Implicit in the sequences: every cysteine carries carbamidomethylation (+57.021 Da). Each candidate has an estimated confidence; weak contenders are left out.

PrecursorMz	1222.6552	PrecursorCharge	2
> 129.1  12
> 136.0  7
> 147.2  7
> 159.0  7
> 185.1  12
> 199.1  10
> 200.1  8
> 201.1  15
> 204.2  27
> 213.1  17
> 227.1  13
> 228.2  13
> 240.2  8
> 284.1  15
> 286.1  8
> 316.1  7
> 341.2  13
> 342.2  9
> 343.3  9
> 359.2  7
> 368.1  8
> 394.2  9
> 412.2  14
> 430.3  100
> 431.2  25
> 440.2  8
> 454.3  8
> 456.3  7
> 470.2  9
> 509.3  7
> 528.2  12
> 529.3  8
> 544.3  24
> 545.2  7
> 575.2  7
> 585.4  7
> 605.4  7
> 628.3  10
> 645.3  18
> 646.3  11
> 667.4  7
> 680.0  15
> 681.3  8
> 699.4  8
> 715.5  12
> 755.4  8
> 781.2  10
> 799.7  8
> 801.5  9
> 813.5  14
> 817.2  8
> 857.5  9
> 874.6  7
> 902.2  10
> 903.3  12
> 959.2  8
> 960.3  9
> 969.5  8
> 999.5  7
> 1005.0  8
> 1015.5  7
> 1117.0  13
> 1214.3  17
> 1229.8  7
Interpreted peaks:
m/z 147.2: y1
m/z 204.2: y2
m/z 430.3: y4
m/z 544.3: y5
m/z 645.3: y6
m/z 801.5: y8
m/z 1015.5: y10
m/z 959.2: y18 2+
m/z 213.1: b2
m/z 528.2: b5
m/z 813.5: b8
m/z 969.5: b9
m/z 1229.8: b11
m/z 680.0: b12 2+
m/z 715.5: b13 2+
m/z 129.1: y1-H2O
m/z 316.1: y3-NH3
m/z 412.2: y4-H2O
m/z 628.3: y6-NH3
m/z 185.1: a2
m/z 286.1: a3
m/z 431.2: y4 isotope
m/z 545.2: y5 isotope
Interpretation: LVTVDVADRFLEALTGVTNPEGK
Conf.: 0.99
Mods: none
Monoisotopic mass: 2443.2959 Da
Share of listed intensity explained: 50%
Bonds covered: 13 of 22
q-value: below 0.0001
Source protein: GMP synthase [glutamine-hydrolyzing] (guaA, A0QSV0)
Measured neutral mass: 2443.296 Da
Order taken from the database: L1-V2, T3-D5, V6-D8, F10-L11, L14-T15, G16-V17, P20-E21

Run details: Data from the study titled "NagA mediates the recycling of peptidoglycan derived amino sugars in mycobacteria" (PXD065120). Organism of origin: Mycolicibacterium smegmatis. Sample details: material: whole cells; medium: Middlebrook 7H9; time: mid-exponential phase (OD600 0.8); genotype: nagA deletion mutant. Digestion was done with trypsin. Instrument for these spectra: Orbitrap Fusion. MS2 resolution: low (0.5 m/z tolerance).